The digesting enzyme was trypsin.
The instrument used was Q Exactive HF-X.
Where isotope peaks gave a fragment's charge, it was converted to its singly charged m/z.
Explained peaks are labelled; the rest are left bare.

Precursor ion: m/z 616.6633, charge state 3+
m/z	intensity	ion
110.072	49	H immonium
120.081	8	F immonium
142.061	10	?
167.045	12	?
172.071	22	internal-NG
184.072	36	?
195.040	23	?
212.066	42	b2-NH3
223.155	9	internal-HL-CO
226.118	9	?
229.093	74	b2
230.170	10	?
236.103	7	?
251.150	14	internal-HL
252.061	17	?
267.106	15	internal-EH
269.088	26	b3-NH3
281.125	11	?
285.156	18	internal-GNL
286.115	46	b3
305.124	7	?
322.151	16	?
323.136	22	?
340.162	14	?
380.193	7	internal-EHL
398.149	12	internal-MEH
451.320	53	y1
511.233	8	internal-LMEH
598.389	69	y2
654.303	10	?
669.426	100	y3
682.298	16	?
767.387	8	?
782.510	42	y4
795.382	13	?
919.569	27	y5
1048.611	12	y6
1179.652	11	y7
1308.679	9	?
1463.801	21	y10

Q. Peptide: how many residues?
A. The peptide has 14 residues.

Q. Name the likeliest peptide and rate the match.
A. NNGVGNLMEHLAFK(tmtpro)
Confidence: high, 99%

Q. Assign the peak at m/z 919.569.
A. Ion: y5. m/z: 919.569. Corresponds to the last 5 residues (HLAFK), charge 1+.